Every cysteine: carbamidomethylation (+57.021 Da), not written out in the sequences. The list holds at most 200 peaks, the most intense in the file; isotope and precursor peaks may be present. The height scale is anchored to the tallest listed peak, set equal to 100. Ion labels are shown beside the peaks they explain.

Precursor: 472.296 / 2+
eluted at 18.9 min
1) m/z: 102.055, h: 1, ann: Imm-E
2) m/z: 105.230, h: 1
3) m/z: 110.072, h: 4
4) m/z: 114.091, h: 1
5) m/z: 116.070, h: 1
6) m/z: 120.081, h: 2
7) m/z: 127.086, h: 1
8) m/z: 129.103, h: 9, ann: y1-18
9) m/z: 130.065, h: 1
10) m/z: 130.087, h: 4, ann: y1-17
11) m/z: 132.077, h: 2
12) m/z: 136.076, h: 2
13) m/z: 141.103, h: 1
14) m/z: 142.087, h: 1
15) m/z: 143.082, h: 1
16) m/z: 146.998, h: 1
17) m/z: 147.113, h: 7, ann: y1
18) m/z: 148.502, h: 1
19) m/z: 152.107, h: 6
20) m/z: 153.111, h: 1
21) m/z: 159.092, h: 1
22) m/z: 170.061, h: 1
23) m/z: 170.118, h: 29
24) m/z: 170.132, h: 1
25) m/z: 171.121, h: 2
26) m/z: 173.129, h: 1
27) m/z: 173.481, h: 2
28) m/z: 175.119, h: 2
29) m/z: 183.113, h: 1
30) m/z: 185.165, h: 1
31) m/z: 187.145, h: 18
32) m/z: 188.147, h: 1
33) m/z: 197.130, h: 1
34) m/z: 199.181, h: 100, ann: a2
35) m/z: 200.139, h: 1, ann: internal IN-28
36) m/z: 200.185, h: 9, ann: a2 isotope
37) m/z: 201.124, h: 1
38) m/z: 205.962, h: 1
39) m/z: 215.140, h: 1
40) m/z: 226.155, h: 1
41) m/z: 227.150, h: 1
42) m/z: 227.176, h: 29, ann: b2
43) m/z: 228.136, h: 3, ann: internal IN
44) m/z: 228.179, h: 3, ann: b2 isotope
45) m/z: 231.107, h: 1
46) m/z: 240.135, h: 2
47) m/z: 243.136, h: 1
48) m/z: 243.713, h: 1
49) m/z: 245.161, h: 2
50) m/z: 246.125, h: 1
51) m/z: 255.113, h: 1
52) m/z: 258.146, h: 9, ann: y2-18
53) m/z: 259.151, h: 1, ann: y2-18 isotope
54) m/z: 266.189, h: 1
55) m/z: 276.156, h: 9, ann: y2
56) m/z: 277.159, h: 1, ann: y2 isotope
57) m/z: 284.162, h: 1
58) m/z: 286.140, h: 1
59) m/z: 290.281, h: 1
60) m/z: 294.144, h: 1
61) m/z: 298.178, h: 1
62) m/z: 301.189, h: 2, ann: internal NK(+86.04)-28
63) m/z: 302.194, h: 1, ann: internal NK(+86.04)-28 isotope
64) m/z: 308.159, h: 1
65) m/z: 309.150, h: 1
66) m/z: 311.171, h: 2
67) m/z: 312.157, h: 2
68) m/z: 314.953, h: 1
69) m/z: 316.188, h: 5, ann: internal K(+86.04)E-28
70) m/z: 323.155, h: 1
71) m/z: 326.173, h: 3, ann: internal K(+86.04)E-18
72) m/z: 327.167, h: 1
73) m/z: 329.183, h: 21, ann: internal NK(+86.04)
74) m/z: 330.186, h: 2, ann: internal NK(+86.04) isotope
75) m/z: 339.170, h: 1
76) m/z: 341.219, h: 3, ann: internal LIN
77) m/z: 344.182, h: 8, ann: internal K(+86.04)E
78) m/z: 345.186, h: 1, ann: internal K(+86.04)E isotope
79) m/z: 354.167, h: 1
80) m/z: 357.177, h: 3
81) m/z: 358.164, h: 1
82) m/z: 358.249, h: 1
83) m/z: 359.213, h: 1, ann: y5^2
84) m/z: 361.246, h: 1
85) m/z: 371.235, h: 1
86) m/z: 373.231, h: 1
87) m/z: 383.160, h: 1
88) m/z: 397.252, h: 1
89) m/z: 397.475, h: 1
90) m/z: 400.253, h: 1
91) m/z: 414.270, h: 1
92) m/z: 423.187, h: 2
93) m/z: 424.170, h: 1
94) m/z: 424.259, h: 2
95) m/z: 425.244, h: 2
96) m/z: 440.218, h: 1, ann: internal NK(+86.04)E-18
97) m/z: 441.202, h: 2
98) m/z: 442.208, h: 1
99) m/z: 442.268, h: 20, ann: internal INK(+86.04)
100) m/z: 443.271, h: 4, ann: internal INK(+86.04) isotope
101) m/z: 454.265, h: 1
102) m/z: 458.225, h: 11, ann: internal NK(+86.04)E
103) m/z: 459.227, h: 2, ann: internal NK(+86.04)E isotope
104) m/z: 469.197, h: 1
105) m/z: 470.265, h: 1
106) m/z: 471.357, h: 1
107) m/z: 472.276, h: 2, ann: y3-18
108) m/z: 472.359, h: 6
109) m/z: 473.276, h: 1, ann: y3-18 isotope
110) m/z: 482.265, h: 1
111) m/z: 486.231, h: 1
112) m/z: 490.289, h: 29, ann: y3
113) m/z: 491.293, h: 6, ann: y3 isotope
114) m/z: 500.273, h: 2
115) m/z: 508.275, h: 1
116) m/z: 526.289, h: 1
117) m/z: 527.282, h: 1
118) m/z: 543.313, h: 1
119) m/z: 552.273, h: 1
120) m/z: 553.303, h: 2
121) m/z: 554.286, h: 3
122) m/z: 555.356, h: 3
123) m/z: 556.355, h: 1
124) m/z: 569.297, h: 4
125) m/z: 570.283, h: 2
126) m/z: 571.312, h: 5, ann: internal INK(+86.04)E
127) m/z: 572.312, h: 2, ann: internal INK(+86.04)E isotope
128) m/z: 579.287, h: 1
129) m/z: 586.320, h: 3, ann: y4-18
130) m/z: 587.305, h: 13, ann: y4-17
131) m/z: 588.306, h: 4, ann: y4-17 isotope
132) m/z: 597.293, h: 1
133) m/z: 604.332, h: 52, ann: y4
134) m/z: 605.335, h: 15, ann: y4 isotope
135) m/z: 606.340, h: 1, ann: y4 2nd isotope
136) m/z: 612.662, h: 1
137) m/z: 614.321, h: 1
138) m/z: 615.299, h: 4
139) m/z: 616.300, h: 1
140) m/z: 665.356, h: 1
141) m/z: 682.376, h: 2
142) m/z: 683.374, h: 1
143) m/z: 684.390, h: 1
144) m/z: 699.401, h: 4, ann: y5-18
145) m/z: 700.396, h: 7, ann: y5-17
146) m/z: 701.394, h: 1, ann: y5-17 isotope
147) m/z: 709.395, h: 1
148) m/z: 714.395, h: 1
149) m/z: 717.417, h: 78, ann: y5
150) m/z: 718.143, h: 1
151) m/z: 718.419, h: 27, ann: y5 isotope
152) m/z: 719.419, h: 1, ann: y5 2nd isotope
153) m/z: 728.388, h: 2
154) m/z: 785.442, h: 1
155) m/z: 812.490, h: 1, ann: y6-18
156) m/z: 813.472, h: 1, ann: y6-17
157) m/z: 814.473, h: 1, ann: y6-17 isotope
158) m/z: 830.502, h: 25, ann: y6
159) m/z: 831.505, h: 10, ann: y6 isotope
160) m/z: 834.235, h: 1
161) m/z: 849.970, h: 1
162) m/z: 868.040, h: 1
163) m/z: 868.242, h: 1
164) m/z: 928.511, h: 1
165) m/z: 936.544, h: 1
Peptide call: LLINK(+86.04)EK
How sure: 0.90
Elemental formula: C43H78N10O13 | Calculated monoisotopic mass: 942.5750 Da | Explained intensity: 75% | Bond coverage: 6 of 6 | Taxon: Mus musculus

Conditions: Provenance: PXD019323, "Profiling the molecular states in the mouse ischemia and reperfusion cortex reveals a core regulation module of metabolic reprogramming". Derived from Mus musculus. The sample was digested using trypsin. Run on Q Exactive Plus, fragmented with HCD.